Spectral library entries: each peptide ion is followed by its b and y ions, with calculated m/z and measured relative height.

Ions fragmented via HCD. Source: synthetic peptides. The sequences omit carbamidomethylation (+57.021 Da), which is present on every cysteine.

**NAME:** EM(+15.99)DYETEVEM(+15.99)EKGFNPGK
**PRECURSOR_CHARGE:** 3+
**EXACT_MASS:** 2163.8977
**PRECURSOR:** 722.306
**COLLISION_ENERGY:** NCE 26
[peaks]
147.113	12 = y1
204.134	9 = y2
277.085	106 = b2
301.187	178 = y3
374.211	12 = y7++
392.112	32 = b3
415.230	33 = y4
512.250	62 = y9++
555.176	29 = b4
576.771	141 = y10++
619.320	57 = y6
626.306	281 = y11++
690.827	302 = y12++
741.351	1000 = y13++
805.872	822 = y14++
887.404	303 = y15++
944.917	599 = y16++
1023.493	30 = y9
1152.535	36 = y10
1251.604	12 = y11

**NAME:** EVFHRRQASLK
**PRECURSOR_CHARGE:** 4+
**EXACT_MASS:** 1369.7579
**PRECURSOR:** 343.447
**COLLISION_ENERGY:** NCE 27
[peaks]
147.113	131 = y1
260.197	23 = y2
286.847	71 = y7+++
332.533	514 = y8+++
347.229	20 = y3
351.716	17 = y6++
381.556	1000 = y9+++
408.891	68 = b10+++
414.579	157 = y10+++
498.297	10 = y8++
571.831	10 = y9++

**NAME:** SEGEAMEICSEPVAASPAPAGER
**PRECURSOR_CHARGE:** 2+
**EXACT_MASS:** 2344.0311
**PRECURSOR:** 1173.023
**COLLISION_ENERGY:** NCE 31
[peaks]
175.119	61 = y1
217.082	67 = b2
274.103	44 = b3
304.162	10 = y2
361.183	53 = y3
403.146	75 = b4
432.220	16 = y4
474.183	80 = b5
529.273	276 = y5
600.310	36 = y6
605.224	87 = b6
697.363	478 = y7
734.266	151 = b7
784.395	416 = y8
847.350	72 = b8
855.432	235 = y9
926.469	288 = y10
1007.381	35 = b9
1025.537	35 = y11
1094.413	15 = b10
1122.590	1000 = y12
1223.455	29 = b11
1251.633	124 = y13
1338.665	227 = y14
1498.695	438 = y15
1611.780	183 = y16
1740.822	110 = y17
1871.863	37 = y18
1942.900	11 = y19

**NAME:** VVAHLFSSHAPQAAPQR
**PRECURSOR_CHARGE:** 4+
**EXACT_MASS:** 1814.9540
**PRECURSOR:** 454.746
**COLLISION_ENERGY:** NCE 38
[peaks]
175.119	428 = y1
199.144	102 = b2
200.619	138 = y3++
303.178	132 = y2
384.212	147 = y7++
400.230	1000 = y3
407.240	117 = b4
471.267	173 = y4
489.761	158 = b9++
520.324	113 = b5
525.280	138 = b10++
542.305	368 = y5
637.836	20 = b12++
648.826	20 = y12++
667.393	44 = b6
670.363	135 = y6
767.416	610 = y7
838.453	126 = y8
841.457	79 = b8
978.516	42 = b9
1049.553	48 = b10
1149.576	16 = y11

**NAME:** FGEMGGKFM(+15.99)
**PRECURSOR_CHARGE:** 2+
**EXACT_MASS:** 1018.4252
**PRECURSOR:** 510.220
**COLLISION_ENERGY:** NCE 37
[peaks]
166.053	627 = y1
205.097	1000 = b2
313.122	340 = y2
334.140	583 = b3
343.654	17 = y6++
441.217	167 = y3
498.238	209 = y4
555.260	721 = y5
686.300	269 = y6
707.318	147 = b7
815.343	22 = y7
872.364	125 = y8

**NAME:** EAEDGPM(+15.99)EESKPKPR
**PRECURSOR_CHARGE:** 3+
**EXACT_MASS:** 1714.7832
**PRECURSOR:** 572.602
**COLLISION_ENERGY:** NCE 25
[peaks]
201.087	138 = b2
249.163	23 = y4++
330.130	32 = b3
356.727	48 = y6++
421.248	30 = y7++
445.157	41 = b4
485.769	102 = y8++
497.319	86 = y4
502.178	16 = b5
559.287	46 = y9++
607.814	490 = y10++
636.324	1000 = y11++
693.838	958 = y12++
712.446	18 = y6
758.359	700 = y13++
793.878	98 = y14++

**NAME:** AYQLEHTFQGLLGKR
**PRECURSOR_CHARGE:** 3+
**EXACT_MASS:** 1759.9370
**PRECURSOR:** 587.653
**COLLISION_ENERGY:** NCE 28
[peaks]
175.119	92 = y1
235.108	324 = b2
237.163	47 = y4++
293.705	27 = y5++
303.214	14 = y2
322.216	57 = y6++
360.235	230 = y3
363.166	220 = b3
386.245	41 = y7++
422.203	6 = b7++
459.780	25 = y8++
473.319	286 = y4
476.250	37 = b4
495.738	24 = b8++
510.303	86 = y9++
559.767	39 = b9++
578.833	319 = y10++
586.404	62 = y5
605.293	15 = b5
643.354	218 = y11++
643.425	219 = y6
644.820	21 = b11++
699.896	923 = y12++
701.362	6 = b12++
742.352	17 = b6
763.926	1000 = y13++
771.484	133 = y7
843.400	33 = b7
845.457	111 = y14++
918.552	57 = y8
990.468	42 = b8
1019.600	58 = y9
1118.526	19 = b9
1156.659	22 = y10
1175.548	70 = b10
1285.701	9 = y11
1288.632	24 = b11

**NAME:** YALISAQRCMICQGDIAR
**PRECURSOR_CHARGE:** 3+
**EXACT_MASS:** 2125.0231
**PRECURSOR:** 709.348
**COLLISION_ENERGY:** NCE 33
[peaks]
175.119	346 = y1
235.108	609 = b2
348.192	196 = b3
359.240	229 = y3
531.289	103 = y5
659.347	50 = y6
690.321	37 = y11++
789.869	168 = y13++
819.378	425 = y7
833.385	1000 = y14++
889.927	501 = y15++
932.462	94 = y8
946.469	491 = y16++
981.987	85 = y17++

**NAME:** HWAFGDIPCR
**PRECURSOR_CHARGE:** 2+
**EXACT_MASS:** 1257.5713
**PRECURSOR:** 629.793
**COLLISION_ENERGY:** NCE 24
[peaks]
175.119	617 = y1
324.146	659 = b2
395.183	177 = b3
432.202	195 = y3
545.286	328 = y4
714.299	200 = b6
717.335	171 = y6
864.403	380 = y7
935.440	1000 = y8
1121.520	344 = y9

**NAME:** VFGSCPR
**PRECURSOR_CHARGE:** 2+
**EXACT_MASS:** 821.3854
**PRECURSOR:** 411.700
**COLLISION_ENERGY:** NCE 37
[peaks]
175.119	54 = y1
247.144	31 = b2
272.172	140 = y2
304.166	3 = b3
432.202	44 = y3
519.234	106 = y4
576.256	1000 = y5
723.324	423 = y6

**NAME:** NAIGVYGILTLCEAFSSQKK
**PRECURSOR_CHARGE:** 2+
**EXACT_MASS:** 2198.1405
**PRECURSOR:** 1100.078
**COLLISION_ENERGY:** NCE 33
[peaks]
147.113	84 = y1
186.087	620 = b2
275.208	142 = y2
299.171	681 = b3
356.193	784 = b4
455.261	371 = b5
490.298	131 = y4
577.330	386 = y5
618.325	87 = b6
675.346	131 = b7
724.399	301 = y6
788.430	149 = b8
795.436	269 = y7
872.951	204 = y15++
924.479	216 = y8
950.995	192 = y17++
1084.509	597 = y9
1197.593	473 = y10
1298.641	885 = y11
1411.725	1000 = y12
1524.809	138 = y13
1581.830	907 = y14
1744.894	683 = y15
1900.984	222 = y17

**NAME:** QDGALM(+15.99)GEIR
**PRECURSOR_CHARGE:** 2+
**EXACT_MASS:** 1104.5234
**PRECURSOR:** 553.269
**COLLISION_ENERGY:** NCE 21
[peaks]
175.119	225 = y1
244.093	272 = b2
288.203	365 = y2
301.114	26 = b3
367.697	228 = y6++
372.151	178 = b4
403.215	72 = y7++
417.246	28 = y3
431.726	213 = y8++
474.267	946 = y4
485.235	76 = b5
489.240	20 = y9++
621.302	1000 = y5
632.271	65 = b6
734.387	551 = y6
805.424	77 = y7
818.335	84 = b8
862.445	419 = y8
931.419	23 = b9
977.472	95 = y9